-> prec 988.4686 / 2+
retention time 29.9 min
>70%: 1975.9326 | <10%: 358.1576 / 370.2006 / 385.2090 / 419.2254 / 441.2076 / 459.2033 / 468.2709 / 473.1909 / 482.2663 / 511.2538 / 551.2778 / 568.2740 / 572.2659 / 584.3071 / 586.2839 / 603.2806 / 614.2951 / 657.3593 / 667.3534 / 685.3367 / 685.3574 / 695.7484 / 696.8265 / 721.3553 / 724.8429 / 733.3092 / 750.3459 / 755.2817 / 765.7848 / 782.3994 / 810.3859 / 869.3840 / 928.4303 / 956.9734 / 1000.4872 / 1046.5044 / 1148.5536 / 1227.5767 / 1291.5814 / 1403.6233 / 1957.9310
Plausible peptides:
- AGLDATGVYEAM[+15.9949]NQAVHGR - fairly confident, 90%
Modifications: oxidation on M12
Elemental formula: C82H130N26O29S
Calculated monoisotopic mass: 1974.9218 Da
Mass error: +0.4 ppm
Intensity explained: 69%
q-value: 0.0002
Measured neutral mass: 1974.923 Da
Peaks accounted for:
| m/z | ion |
|---|---|
| 468.2709 | y4 |
| 511.2538 | b6-H2O |
| 568.2740 | b7-H2O |
| 586.2839 | b7 |
| 657.3593 | a8 |
| 667.3534 | y6 |
| 685.3574 | b8 |
| 810.3859 | y15++ |
| 928.4303 | y8 |
| 1291.5814 | y11 |
| 1975.9326 | prec |

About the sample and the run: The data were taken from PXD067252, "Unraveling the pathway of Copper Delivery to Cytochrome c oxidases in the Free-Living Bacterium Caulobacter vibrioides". The analysed material came from Caulobacter vibrioides NA1000. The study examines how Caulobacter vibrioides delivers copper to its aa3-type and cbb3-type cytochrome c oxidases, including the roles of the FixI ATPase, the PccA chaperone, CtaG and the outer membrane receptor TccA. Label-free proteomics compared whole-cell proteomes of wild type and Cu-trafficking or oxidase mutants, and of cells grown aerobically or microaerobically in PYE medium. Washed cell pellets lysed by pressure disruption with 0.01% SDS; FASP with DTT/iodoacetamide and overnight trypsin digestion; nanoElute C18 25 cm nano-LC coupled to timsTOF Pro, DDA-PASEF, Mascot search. The digestion used trypsin. Which instrument? timsTOF Pro.